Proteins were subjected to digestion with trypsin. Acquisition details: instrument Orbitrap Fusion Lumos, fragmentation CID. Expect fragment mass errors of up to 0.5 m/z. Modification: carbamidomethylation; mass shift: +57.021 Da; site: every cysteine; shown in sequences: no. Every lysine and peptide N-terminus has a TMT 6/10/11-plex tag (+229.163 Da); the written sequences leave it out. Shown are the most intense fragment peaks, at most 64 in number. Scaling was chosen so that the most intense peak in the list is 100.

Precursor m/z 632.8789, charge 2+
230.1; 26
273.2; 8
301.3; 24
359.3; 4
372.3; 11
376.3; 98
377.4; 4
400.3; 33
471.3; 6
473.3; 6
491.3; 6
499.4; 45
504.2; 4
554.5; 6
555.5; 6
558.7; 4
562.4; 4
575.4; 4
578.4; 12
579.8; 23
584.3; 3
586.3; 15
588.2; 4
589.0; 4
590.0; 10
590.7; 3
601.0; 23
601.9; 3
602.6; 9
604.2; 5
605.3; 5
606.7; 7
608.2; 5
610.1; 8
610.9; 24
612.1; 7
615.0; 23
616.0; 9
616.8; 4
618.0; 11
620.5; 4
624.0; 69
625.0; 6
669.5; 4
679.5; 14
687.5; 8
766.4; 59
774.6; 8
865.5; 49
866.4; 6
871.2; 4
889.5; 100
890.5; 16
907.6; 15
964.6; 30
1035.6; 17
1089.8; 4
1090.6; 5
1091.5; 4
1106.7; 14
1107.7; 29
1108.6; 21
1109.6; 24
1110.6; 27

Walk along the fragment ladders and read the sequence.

The precursor at m/z 632.8789 with charge 2+ has a neutral mass of 1263.743 Da.

y ions, from the C-terminus, starting at water plus a proton (19.018):
y1 376.3: +357.3 = K(+229.16)
y2 491.3: +115.0 = D
y3 578.4: +87.1 = S
y4 679.5: +101.1 = T
y5 766.4: +86.9 = S
y6 865.5: +99.1 = V
y7 964.6: +99.1 = V
Subtracting the last y ion from MH+: 300.2 = A with the terminal +229.16

b ions: N-terminus first, starting mass one proton (1.007):
b1 301.3: +300.3 = A with the terminal +229.16
b2 400.3: +99.0 = V
b3 499.4: +99.1 = V
b4 586.3: +86.9 = S
b5 687.5: +101.2 = T
b6 774.6: +87.1 = S
b7 889.5: +114.9 = D
Between the last b ion and the whole peptide (MH+ - H2O): 357.2 = K(+229.16)

The peptide that matches is AVVSTSDK, with a calculated mass of 1263.744 Da.

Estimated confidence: 99%
Annotation: 273.2 is a1, 301.3 is b1, 359.3 is y1-NH3, 372.3 is a2, 376.3 is y1, 377.4 is y1 isotope, 400.3 is b2, 471.3 is a3, 473.3 is y2-H2O, 491.3 is y2, 499.4 is b3, 578.4 is y3, 586.3 is b4, 624.0 is precursor-H2O++, 669.5 is b5-H2O, 679.5 is y4, 687.5 is b5, 766.4 is y5, 774.6 is b6, 865.5 is y6, 866.4 is y6 isotope, 889.5 is b7, 890.5 is b7 isotope, 964.6 is y7